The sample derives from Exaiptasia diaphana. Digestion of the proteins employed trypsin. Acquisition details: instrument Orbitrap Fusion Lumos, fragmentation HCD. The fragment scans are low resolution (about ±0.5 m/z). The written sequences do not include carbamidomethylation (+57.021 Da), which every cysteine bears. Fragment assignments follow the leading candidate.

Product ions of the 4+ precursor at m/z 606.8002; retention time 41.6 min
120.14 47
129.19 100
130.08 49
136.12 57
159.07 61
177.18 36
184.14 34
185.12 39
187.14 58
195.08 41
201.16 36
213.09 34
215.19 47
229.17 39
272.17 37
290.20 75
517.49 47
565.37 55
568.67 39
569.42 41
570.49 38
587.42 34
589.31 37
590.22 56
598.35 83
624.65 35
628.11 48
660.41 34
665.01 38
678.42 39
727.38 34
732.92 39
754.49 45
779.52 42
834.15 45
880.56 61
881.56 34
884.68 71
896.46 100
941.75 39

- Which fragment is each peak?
  120.14 is imm. F; 159.07 is imm. W; 201.16 is a2; 229.17 is b2; 565.37 is y4; 587.42 is b10(2+); 678.42 is y5; 779.52 is y6; 834.15 is y15(2+); 880.56 is y7; 881.56 is y7 isotope; 884.68 is y16(2+)

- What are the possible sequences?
  * NNWEITSAKEDAGKTTLEFNR 99%

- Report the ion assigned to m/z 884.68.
  That's y16(2+) at m/z 884.68, in other words the last 16 residues (TSAKEDAGKTTLEFNR), charge 2+.